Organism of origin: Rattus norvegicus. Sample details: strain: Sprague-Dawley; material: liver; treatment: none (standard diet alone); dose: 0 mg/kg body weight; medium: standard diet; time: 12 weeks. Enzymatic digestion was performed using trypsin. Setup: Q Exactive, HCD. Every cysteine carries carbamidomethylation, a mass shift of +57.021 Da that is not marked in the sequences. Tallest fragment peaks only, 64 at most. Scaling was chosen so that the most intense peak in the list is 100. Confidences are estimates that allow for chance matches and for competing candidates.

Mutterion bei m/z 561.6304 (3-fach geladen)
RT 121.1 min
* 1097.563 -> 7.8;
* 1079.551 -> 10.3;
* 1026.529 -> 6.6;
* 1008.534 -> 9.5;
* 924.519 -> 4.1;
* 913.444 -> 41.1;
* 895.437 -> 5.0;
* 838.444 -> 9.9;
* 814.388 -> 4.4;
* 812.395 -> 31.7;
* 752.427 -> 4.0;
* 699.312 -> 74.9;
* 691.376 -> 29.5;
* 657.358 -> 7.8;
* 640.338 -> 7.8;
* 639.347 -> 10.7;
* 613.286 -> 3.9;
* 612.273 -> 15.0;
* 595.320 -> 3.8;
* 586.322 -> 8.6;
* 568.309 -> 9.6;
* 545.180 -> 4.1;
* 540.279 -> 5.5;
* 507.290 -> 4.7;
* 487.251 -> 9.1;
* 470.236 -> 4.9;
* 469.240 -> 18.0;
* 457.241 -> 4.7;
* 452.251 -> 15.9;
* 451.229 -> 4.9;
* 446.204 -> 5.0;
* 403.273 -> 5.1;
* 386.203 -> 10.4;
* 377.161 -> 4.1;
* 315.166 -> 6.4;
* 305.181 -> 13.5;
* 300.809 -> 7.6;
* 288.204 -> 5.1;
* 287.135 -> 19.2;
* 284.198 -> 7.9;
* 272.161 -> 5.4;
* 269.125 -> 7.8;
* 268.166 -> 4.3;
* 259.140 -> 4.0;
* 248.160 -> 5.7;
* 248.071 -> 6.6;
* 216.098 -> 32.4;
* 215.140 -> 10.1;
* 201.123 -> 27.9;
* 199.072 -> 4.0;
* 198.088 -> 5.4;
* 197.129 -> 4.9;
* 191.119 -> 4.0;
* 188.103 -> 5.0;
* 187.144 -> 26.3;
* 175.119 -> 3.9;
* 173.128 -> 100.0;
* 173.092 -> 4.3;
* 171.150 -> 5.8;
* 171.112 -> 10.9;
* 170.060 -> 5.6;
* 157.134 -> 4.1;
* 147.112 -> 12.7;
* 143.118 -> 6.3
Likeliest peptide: TVNTAVALTLSCFGTK
Match confidence: near certain, 99%
Formula: C73H123N19O24S; Monoisotopic mass: 1681.8709 Da; Explained intensity: 77%; Bond coverage: 12 of 15; Protein match: Arginase-1 (Arg1, P07824); Species: Rattus norvegicus; Observed mass: 1681.869 Da
Annotated peaks:
* 1097.563 -> 7.8 y10;
* 1079.551 -> 10.3 y10-18;
* 1026.529 -> 6.6 y9;
* 1008.534 -> 9.5 ?;
* 924.519 -> 4.1 ?;
* 913.444 -> 41.1 y8;
* 895.437 -> 5.0 y8-18;
* 838.444 -> 9.9 ?;
* 814.388 -> 4.4 ?;
* 812.395 -> 31.7 y7;
* 752.427 -> 4.0 b8-18;
* 699.312 -> 74.9 y6;
* 691.376 -> 29.5 ?;
* 657.358 -> 7.8 b7;
* 640.338 -> 7.8 ?;
* 639.347 -> 10.7 b7-18;
* 613.286 -> 3.9 ?;
* 612.273 -> 15.0 ?;
* 595.320 -> 3.8 ?;
* 586.322 -> 8.6 b6;
* 568.309 -> 9.6 b6-18;
* 545.180 -> 4.1 ?;
* 540.279 -> 5.5 y10-18^2;
* 507.290 -> 4.7 ?;
* 487.251 -> 9.1 b5;
* 470.236 -> 4.9 ?;
* 469.240 -> 18.0 b5-18;
* 457.241 -> 4.7 ?;
* 452.251 -> 15.9 y4;
* 451.229 -> 4.9 ?;
* 446.204 -> 5.0 ?;
* 403.273 -> 5.1 ?;
* 386.203 -> 10.4 internal VNTA;
* 377.161 -> 4.1 ?;
* 315.166 -> 6.4 b3;
* 305.181 -> 13.5 y3;
* 300.809 -> 7.6 ?;
* 288.204 -> 5.1 ?;
* 287.135 -> 19.2 internal NTA;
* 284.198 -> 7.9 internal VAL;
* 272.161 -> 5.4 internal TAV;
* 269.125 -> 7.8 internal NTA-18;
* 268.166 -> 4.3 ?;
* 259.140 -> 4.0 ?;
* 248.160 -> 5.7 y2;
* 248.071 -> 6.6 internal SC;
* 216.098 -> 32.4 internal NT;
* 215.140 -> 10.1 internal LT;
* 201.123 -> 27.9 b2;
* 199.072 -> 4.0 ?;
* 198.088 -> 5.4 internal NT-18;
* 197.129 -> 4.9 internal LT-18;
* 191.119 -> 4.0 ?;
* 188.103 -> 5.0 internal NT-28;
* 187.144 -> 26.3 internal LT-28;
* 175.119 -> 3.9 ?;
* 173.128 -> 100.0 a2;
* 173.092 -> 4.3 internal TA;
* 171.150 -> 5.8 ?;
* 171.112 -> 10.9 internal AV;
* 170.060 -> 5.6 ?;
* 157.134 -> 4.1 ?;
* 147.112 -> 12.7 y1;
* 143.118 -> 6.3 internal AV-28